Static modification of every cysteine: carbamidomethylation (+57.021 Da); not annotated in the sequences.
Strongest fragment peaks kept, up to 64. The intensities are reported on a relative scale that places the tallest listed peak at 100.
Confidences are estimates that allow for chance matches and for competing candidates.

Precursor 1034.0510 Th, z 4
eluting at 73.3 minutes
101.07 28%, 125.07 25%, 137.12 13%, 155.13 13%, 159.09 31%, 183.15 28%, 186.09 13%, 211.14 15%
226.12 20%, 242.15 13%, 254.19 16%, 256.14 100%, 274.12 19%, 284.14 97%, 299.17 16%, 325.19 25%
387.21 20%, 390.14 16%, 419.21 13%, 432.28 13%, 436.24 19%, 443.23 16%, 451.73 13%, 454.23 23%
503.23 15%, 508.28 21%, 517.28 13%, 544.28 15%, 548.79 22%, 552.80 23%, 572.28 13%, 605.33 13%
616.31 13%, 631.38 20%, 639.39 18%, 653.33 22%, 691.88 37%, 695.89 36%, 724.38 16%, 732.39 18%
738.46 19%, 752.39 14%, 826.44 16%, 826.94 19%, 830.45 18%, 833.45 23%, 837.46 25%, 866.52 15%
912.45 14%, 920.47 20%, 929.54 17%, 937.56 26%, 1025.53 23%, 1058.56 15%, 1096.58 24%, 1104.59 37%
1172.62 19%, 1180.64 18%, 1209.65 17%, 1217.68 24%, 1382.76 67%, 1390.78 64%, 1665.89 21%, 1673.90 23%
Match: K(+8)GAGNPQASTLALQSNITQCLLGQPWPLNEAQVQASVVK(+8) - strong, 90%
Modified residues: a heavy SILAC label on K1 and a heavy SILAC label on K39
Theoretical neutral mass: 4132.1710 Da
Precursor error: +0.9 ppm
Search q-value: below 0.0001
Species: Homo sapiens
Observed mass: 4132.175 Da
Stretches of unproven order: K1-N5, P6-A8, S9-T10, Q14-I17, T18-Q24, P25-W26, P27-L28, N29-E30, Q34-V37
Labelled peaks: y1 155.13; y2 254.19; y6 639.39; y7 738.46; y8 866.52; y9 937.56; y11 1180.64; y13 1390.78; y13^2 695.89; y15 1673.90; y15^2 837.46; b5 436.24; b8 732.39; b10 920.47; b11^2 517.28; b12 1104.59; b12^2 552.80; b13 1217.68; b17^2 830.45; y1-H2O 137.12; b5-NH3 419.21; b10-H2O^2 451.73; b11-H2O^2 508.28; b12-NH3^2 544.28; internal GAG 186.09; internal LGQ 299.17; internal PLN 325.19; internal CLL 387.21; internal TQC 390.14; internal PLNE 454.23; internal ITQC 503.23; Imm-Q 101.07; Imm-W 159.09

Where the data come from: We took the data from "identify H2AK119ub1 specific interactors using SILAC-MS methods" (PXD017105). Taxonomy: Homo sapiens. The sample: strain: HEK293T; material: nuclear extract pull-down; extract: mononucleosome pull-down, in-gel digest; bait: H2AK119ub1 mononucleosome and unmodified H2A mononucleosome mixed. Peptides were produced with trypsin as the protease. The instrument was Q Exactive, and the fragmentation method was HCD.